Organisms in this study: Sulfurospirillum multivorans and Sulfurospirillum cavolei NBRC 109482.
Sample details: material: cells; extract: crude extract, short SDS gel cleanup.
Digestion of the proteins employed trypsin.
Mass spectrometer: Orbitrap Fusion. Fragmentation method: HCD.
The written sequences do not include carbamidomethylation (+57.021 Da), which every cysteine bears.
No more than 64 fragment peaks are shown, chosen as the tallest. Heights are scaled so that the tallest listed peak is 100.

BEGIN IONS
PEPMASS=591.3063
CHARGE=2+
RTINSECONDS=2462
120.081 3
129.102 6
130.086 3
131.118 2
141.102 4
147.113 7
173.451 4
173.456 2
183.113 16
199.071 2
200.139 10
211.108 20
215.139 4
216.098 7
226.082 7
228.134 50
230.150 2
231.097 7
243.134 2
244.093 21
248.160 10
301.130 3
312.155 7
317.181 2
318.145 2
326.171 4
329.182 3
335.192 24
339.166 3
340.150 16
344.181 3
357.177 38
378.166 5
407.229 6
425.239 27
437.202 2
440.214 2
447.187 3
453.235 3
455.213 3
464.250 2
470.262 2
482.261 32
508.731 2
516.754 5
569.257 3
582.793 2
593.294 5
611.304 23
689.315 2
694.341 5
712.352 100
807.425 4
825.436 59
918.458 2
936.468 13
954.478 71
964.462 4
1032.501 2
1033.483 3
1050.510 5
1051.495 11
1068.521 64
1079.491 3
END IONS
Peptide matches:
1. INELTEFSTK	0.99
Mods: none
Precursor error: +0.4 ppm
Backbone bonds with an ion: 9 of 9
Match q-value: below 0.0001
Measured neutral mass: 1180.598 Da
Stretches of unproven order: none
Ions assigned:
147.113 y1
248.160 y2
335.192 y3
482.261 y4
611.304 y5
712.352 y6
825.436 y7
954.478 y8
1068.521 y9
228.134 b2
357.177 b3
470.262 b4
129.102 y1-H2O
130.086 y1-NH3
230.150 y2-H2O
317.181 y3-H2O
464.250 y4-H2O
593.294 y5-H2O
694.341 y6-H2O
807.425 y7-H2O
936.468 y8-H2O
1050.510 y9-H2O
1051.495 y9-NH3
211.108 b2-NH3
339.166 b3-H2O
340.150 b3-NH3
453.235 b4-NH3
200.139 a2
329.182 a3
582.793 precursor-NH3^2+
215.139 int. LT
216.098 int. NE-CO
226.082 int. NE-H2O
231.097 int. TE
243.134 int. EL
244.093 int. NE
326.171 int. ELT-H2O
344.181 int. ELT
378.166 int. TEF
120.081 imm. F